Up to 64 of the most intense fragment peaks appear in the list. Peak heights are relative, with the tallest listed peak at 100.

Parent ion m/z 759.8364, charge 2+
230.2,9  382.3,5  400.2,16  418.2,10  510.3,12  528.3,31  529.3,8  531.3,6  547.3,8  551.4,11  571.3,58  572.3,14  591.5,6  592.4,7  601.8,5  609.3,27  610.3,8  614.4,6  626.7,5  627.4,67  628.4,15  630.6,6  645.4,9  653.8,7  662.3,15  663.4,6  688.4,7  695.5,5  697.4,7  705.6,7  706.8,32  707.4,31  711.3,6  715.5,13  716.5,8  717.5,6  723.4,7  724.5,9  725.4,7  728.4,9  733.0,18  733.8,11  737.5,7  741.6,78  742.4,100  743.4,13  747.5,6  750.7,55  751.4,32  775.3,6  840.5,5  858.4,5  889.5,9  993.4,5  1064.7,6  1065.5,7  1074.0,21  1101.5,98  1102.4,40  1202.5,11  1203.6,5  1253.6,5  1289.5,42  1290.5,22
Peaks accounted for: [(547.3, "y4"), (662.3, "y5 +D"), (775.3, "y6 +L"), (889.5, "y7 +N"), (1101.5, "y9 +PD"), (551.4, "y9 2+"), (1202.5, "y10 +T"), (601.8, "y10 2+"), (1289.5, "y11 +S"), (645.4, "y11 2+"), (230.2, "b2 +TQ"), (400.2, "b4-H2O or y3-H2O"), (418.2, "y3 or b4"), (750.7, "parent-H2O 2+"), (663.4, "y5 M+1"), (1102.4, "y9 M+1"), (1203.6, "y10 M+1"), (1290.5, "y11 M+1")]
What it could be: {"TQSTPDNLDEQDR": "99%"}
Monoisotopic mass: 1517.6594 Da; Error: -0.8 ppm; Matched intensity: 33%; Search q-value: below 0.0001; Observed mass: 1517.658 Da

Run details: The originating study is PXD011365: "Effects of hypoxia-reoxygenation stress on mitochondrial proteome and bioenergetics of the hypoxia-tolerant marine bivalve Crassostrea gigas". organism=Magallana gigas. Recorded for this sample: material: gill mitochondria; extract: phosphoprotein-enriched mitochondrial proteins. Protein digestion was performed with trypsin. MS/MS fragmentation: CID. Fragment tolerance: 0.5 m/z.